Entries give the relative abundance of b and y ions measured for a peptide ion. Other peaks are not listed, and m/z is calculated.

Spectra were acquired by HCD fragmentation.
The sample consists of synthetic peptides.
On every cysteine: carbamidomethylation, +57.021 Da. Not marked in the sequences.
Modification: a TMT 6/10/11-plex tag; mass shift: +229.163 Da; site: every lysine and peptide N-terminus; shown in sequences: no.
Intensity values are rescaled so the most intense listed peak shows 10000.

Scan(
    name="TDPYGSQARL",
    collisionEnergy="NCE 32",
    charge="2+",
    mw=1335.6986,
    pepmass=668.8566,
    peak_list=[
    (331.218, 500, "b_1"),
    (446.245, 6899, "b_2"),
    (543.298, 200, "b_3"),
    (574.331, 200, "y_5"),
    (603.309, 800, "b_9++"),
    (631.352, 500, "y_6"),
    (706.361, 500, "b_4"),
    (763.382, 500, "b_5"),
    (794.416, 200, "y_7"),
    (850.414, 400, "b_6"),
    (891.468, 10000, "y_8"),
    (978.473, 400, "b_7"),
    (1006.495, 500, "y_9"),
    (1049.510, 400, "b_8")
]
)

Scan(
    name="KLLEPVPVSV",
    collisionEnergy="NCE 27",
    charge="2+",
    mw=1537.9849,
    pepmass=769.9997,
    peak_list=[
    (205.118, 800, "y_2"),
    (304.187, 100, "y_3"),
    (401.239, 8599, "y_4"),
    (520.349, 700, "b_5++"),
    (569.884, 10000, "b_6++"),
    (587.428, 200, "b_1"),
    (597.361, 800, "y_6"),
    (618.410, 1100, "b_7++"),
    (667.944, 6499, "b_8++"),
    (700.512, 100, "b_2"),
    (711.460, 2200, "b_9++"),
    (726.403, 100, "y_7"),
    (813.596, 300, "b_3"),
    (942.639, 900, "b_4"),
    (1138.760, 2900, "b_6")
]
)

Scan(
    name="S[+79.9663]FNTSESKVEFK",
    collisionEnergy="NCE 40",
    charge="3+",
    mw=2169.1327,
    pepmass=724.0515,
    peak_list=[
    (376.276, 10000, "y_1"),
    (397.169, 3000, "b_1"),
    (523.344, 7700, "y_2"),
    (554.860, 1500, "y_5++"),
    (598.376, 5298, "y_6++"),
    (652.387, 6802, "y_3"),
    (662.897, 900, "y_7++"),
    (706.414, 2900, "y_8++"),
    (710.350, 500, "b_8++"),
    (751.455, 3899, "y_4"),
    (756.937, 1600, "y_9++"),
    (813.959, 1600, "y_10++"),
    (887.493, 1400, "y_11++"),
    (1195.745, 600, "y_6")
]
)

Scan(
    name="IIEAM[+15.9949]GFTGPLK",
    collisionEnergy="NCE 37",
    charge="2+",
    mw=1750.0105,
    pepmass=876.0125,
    peak_list=[
    (343.254, 10000, "b_1"),
    (376.276, 6699, "y_1"),
    (456.338, 5601, "b_2"),
    (489.360, 300, "y_2"),
    (585.381, 7500, "b_3"),
    (586.413, 4600, "y_3"),
    (643.434, 8198, "y_4"),
    (656.418, 5000, "b_4"),
    (744.482, 4399, "y_5"),
    (803.453, 600, "b_5"),
    (860.475, 500, "b_6"),
    (891.550, 1400, "y_6"),
    (948.572, 3799, "y_7"),
    (1007.543, 500, "b_7"),
    (1095.607, 300, "y_8"),
    (1108.591, 400, "b_8"),
    (1165.612, 400, "b_9"),
    (1166.644, 400, "y_9"),
    (1295.687, 300, "y_10"),
    (1375.749, 200, "b_11"),
    (1408.771, 300, "y_11")
]
)

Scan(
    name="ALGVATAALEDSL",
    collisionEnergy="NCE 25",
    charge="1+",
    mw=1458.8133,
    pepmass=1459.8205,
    peak_list=[
    (301.207, 1100, "b_1"),
    (414.291, 1899, "b_2"),
    (471.313, 1200, "b_3"),
    (570.381, 4800, "b_4"),
    (576.288, 200, "y_5"),
    (641.418, 4600, "b_5"),
    (742.466, 4900, "b_6"),
    (813.503, 6899, "b_7"),
    (819.409, 200, "y_8"),
    (884.540, 10000, "b_8"),
    (890.447, 300, "y_9"),
    (997.624, 8398, "b_9"),
    (1046.536, 400, "y_11"),
    (1126.667, 6699, "b_10"),
    (1241.694, 10000, "b_11"),
    (1328.726, 3601, "b_12")
]
)

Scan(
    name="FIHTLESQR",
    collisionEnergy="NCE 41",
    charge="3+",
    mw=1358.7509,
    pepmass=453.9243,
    peak_list=[
    (175.119, 2800, "y_1"),
    (303.178, 1100, "y_2"),
    (314.194, 1200, "b_3++"),
    (364.718, 400, "b_4++"),
    (377.239, 10000, "b_1"),
    (390.210, 2100, "y_3"),
    (490.323, 7100, "b_2"),
    (519.252, 2400, "y_4"),
    (627.382, 600, "b_3"),
    (632.336, 1899, "y_5"),
    (733.384, 1400, "y_6"),
    (870.443, 200, "y_7")
]
)

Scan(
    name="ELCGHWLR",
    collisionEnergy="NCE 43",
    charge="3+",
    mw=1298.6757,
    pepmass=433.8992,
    peak_list=[
    (175.119, 5801, "y_1"),
    (288.203, 2600, "y_2"),
    (306.174, 900, "y_4++"),
    (334.685, 100, "y_5++"),
    (359.213, 10000, "b_1"),
    (413.708, 200, "b_5++"),
    (414.700, 100, "y_6++"),
    (472.297, 3501, "b_2"),
    (474.282, 4700, "y_3"),
    (611.341, 700, "y_4"),
    (632.328, 1899, "b_3"),
    (668.363, 800, "y_5"),
    (689.349, 1300, "b_4"),
    (828.393, 400, "y_6"),
    (941.477, 100, "y_7")
]
)

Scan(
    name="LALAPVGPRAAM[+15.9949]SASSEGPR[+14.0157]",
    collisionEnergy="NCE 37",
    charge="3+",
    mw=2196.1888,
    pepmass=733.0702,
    peak_list=[
    (172.108, 1500, "y_3++"),
    (189.135, 1899, "y_1"),
    (286.187, 600, "y_2"),
    (343.209, 6899, "y_3"),
    (343.254, 6099, "b_1"),
    (414.291, 5498, "b_2"),
    (472.251, 500, "y_4"),
    (476.214, 100, "y_9++"),
    (527.375, 5200, "b_3"),
    (552.858, 1500, "b_9++"),
    (559.283, 500, "y_5"),
    (588.377, 200, "b_10++"),
    (598.413, 10000, "b_4"),
    (646.315, 800, "y_6"),
    (695.465, 500, "b_5"),
    (717.353, 2500, "y_7"),
    (794.534, 2500, "b_6"),
    (800.399, 400, "y_16++"),
    (804.385, 700, "y_8"),
    (851.555, 1600, "b_7"),
    (892.460, 300, "y_18++"),
    (927.978, 600, "y_19++"),
    (956.512, 300, "b_18++"),
    (1005.038, 300, "b_19++"),
    (1093.494, 300, "y_11")
]
)

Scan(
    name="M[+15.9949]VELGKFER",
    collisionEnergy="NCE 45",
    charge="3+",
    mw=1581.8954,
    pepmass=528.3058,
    peak_list=[
    (175.119, 10000, "y_1"),
    (226.119, 400, "y_3++"),
    (304.162, 900, "y_2"),
    (377.206, 900, "b_1"),
    (404.748, 300, "y_4++"),
    (433.258, 800, "y_5++"),
    (451.230, 800, "y_3"),
    (476.274, 700, "b_2"),
    (489.800, 3000, "y_6++"),
    (554.322, 1400, "y_7++"),
    (566.844, 400, "b_6++"),
    (603.856, 2600, "y_8++"),
    (605.317, 600, "b_3"),
    (865.509, 1200, "y_5"),
    (978.593, 900, "y_6"),
    (1107.636, 1100, "y_7")
]
)

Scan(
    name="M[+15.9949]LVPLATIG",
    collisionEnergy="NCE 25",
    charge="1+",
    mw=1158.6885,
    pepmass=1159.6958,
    peak_list=[
    (377.206, 500, "b_1"),
    (490.290, 1300, "b_2"),
    (571.345, 1300, "y_6"),
    (589.358, 10000, "b_3"),
    (670.413, 300, "y_7"),
    (799.495, 1000, "b_5"),
    (870.532, 1899, "b_6"),
    (971.580, 1400, "b_7"),
    (1084.664, 1300, "b_8")
]
)

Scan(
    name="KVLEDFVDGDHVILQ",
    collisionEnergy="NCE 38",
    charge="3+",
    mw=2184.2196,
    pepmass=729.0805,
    peak_list=[
    (147.076, 700, "y_1"),
    (260.160, 500, "y_2"),
    (294.218, 200, "b_1++"),
    (343.752, 300, "b_2++"),
    (400.294, 300, "b_3++"),
    (464.815, 400, "b_4++"),
    (522.329, 2500, "b_5++"),
    (587.428, 200, "b_1"),
    (595.863, 1600, "b_6++"),
    (645.397, 1100, "b_7++"),
    (702.911, 2000, "b_8++"),
    (731.421, 600, "b_9++"),
    (788.935, 10000, "b_10++"),
    (857.464, 600, "b_11++"),
    (1043.650, 100, "b_5"),
    (1576.862, 100, "b_10")
]
)

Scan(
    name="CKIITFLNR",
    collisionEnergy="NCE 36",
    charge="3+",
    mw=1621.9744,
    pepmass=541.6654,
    peak_list=[
    (175.119, 8701, "y_1"),
    (289.162, 600, "y_2"),
    (374.233, 3999, "b_2++"),
    (390.201, 1500, "b_1"),
    (402.246, 700, "y_3"),
    (430.775, 5801, "b_3++"),
    (487.317, 6299, "b_4++"),
    (537.841, 10000, "b_5++"),
    (549.314, 1300, "y_4"),
    (611.375, 9800, "b_6++"),
    (617.398, 2100, "y_8++"),
    (650.362, 4199, "y_5"),
    (667.917, 4399, "b_7++"),
    (724.939, 5498, "b_8++"),
    (763.446, 3201, "y_6"),
    (860.543, 300, "b_3"),
    (876.530, 2000, "y_7"),
    (973.627, 200, "b_4"),
    (1074.675, 200, "b_5"),
    (1221.743, 200, "b_6"),
    (1233.788, 100, "y_8")
]
)

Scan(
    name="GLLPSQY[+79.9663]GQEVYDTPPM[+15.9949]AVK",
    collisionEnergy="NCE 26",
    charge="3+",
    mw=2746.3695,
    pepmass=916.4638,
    peak_list=[
    (376.276, 1200, "y_1"),
    (395.738, 500, "y_5++"),
    (400.276, 300, "b_2"),
    (444.265, 10000, "y_6++"),
    (475.344, 400, "y_2"),
    (494.789, 900, "y_7++"),
    (513.360, 3101, "b_3"),
    (546.381, 300, "y_3"),
    (633.834, 200, "y_9++"),
    (697.445, 300, "b_5"),
    (790.469, 1100, "y_5"),
    (825.503, 700, "b_6"),
    (887.522, 3401, "y_6"),
    (1068.533, 500, "b_7"),
    (1103.597, 500, "y_8"),
    (1125.554, 300, "b_8"),
    (1253.613, 400, "b_9"),
    (1266.660, 600, "y_9"),
    (1365.729, 100, "y_10"),
    (1382.656, 400, "b_10"),
    (1481.724, 600, "b_11"),
    (1644.787, 200, "b_12"),
    (1759.814, 200, "b_13"),
    (1860.862, 400, "b_14")
]
)

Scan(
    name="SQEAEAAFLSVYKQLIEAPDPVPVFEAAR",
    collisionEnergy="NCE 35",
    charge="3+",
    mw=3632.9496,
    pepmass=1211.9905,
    peak_list=[
    (175.119, 700, "y_1"),
    (246.156, 100, "y_2"),
    (317.193, 1100, "y_3"),
    (445.261, 600, "b_2"),
    (446.236, 200, "y_4"),
    (574.303, 1200, "b_3"),
    (593.304, 300, "y_5"),
    (645.341, 700, "b_4"),
    (774.383, 1400, "b_5"),
    (789.425, 1400, "y_7"),
    (845.420, 1200, "b_6"),
    (888.494, 100, "y_8"),
    (916.457, 1500, "b_7"),
    (942.019, 1400, "b_13++"),
    (985.547, 10000, "y_9"),
    (1006.049, 2300, "b_14++"),
    (1055.099, 300, "y_17++"),
    (1062.591, 2200, "b_15++"),
    (1100.573, 200, "y_10"),
    (1119.133, 1600, "b_16++"),
    (1136.631, 300, "y_18++"),
    (1176.610, 800, "b_9"),
    (1183.654, 2100, "b_17++"),
    (1197.626, 2100, "y_11"),
    (1219.173, 1500, "b_18++"),
    (1229.681, 200, "y_20++"),
    (1263.642, 400, "b_10"),
    (1268.663, 1200, "y_12"),
    (1286.223, 100, "y_21++"),
    (1325.212, 1400, "b_20++"),
    (1362.710, 100, "b_11"),
    (1397.706, 900, "y_13"),
    (1423.273, 200, "b_22++"),
    (1430.794, 100, "y_24++"),
    (1510.790, 600, "y_14"),
    (1525.774, 200, "b_12"),
    (1623.874, 300, "y_15"),
    (1751.933, 200, "y_16")
]
)